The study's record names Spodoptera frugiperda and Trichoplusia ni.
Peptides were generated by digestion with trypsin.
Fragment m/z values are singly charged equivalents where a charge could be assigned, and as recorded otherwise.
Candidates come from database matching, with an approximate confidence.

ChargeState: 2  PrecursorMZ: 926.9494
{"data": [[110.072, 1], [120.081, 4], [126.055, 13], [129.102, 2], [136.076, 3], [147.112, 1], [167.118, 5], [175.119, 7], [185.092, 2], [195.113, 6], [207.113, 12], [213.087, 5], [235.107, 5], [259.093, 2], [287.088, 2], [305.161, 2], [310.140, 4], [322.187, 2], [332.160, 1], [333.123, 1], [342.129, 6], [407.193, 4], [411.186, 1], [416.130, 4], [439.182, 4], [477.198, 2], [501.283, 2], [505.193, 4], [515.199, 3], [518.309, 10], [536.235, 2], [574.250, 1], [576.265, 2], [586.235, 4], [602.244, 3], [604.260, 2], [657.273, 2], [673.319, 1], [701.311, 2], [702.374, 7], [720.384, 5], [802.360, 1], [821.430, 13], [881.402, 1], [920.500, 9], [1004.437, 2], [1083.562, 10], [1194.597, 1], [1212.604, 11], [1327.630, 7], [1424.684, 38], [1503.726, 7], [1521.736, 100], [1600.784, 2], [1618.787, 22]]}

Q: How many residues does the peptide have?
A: 15 residues long.

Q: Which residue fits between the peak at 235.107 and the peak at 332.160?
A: The separation is 97.053, consistent with proline (P) at residue mass 97.053.

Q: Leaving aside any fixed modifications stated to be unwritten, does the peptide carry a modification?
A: Yes, the peptide bears oxidation on W11.

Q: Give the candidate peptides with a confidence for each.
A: SFPPPDEYVTW[Oxidation]PVFR
Confidence in the match: strong, 90%

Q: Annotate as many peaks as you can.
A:
  1521.736 y12
  1424.684 y11
  1618.787 y13
  821.430 y6
  207.113 a2
  1212.604 y9
  1083.562 y8
  518.309 y4
  920.500 y7
  1503.726 y12-H2O
  1327.630 y10
  175.119 y1
  342.129 PDE internal
  195.113 PP internal
  235.107 b2
  720.384 y5
  213.087 PD internal
  167.118 PP-CO internal
  407.193 PPPD internal
  505.193 PDEY internal
  310.140 PPD internal
  120.081 imm. F
  439.182 PPDE internal
  602.244 PPDEY internal
  136.076 imm. Y
  1600.784 y13-H2O
  536.235 PPPDE internal
  501.283 y4-NH3
  701.311 PPDEYV internal
  604.260 PDEYV internal
  305.161 y2-NH3
  322.187 y2
  185.092 PD-CO internal
  1194.597 y9-H2O
  332.160 b3